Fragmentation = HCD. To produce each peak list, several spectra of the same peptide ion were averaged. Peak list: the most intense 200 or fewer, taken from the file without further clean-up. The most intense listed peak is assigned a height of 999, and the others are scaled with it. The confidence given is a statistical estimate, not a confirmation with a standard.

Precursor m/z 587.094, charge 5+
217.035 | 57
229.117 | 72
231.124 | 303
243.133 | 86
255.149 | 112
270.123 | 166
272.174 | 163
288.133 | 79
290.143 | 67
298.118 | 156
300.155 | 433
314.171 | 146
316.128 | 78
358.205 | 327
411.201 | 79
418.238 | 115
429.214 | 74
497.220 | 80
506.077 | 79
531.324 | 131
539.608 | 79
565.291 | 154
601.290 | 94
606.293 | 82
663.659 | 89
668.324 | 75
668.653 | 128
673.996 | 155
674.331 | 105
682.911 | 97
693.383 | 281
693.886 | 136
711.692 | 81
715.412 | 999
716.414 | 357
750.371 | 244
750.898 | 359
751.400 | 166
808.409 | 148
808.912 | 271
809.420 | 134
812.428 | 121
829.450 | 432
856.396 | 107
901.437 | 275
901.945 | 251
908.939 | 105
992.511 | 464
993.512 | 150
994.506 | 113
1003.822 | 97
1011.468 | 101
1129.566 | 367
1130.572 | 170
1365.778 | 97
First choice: ALEW[+15.9949]LADIW[+15.9949]WDDKKHYNPSLKDR, 0.85; else ALEW[+15.9949]LADIWW[+15.9949]DDKKHYNPSLKDR, 0.05; else ALEWLADIW[+15.9949]W[+15.9949]DDKKHYNPSLKDR, 0.05
Localization is not certain.
Modified residues: oxidation on W4 and oxidation on W9; Calculated mass: 2930.4351 Da; Matched intensity: 70%
Labelled peaks under the best match: internal DI at 229.12 | internal LE at 243.13 | y2 at 290.14 | internal LAD at 300.16 | b3 at 314.17 | y6++ at 358.21 | y3 at 418.24 | y4 at 531.32 | y9++ at 565.29 | y14+++ at 601.29 | y15+++ at 668.65 | y11++ at 693.38 | y11++ M+1 at 693.89 | y6 at 715.41 | y6 M+1 at 716.41 | y12++ at 750.90 | y12++ M+1 at 751.40 | y13++ at 808.41 | y13++ M+1 at 808.91 | y13++ M+2 at 809.42 | y7-NH3 at 812.43 | y7 at 829.45 | y14++ at 901.44 | y14++ M+1 at 901.95 | y8 at 992.51 | y8 M+1 at 993.51 | y8 M+2 at 994.51 | y9 at 1129.57 | y9 M+1 at 1130.57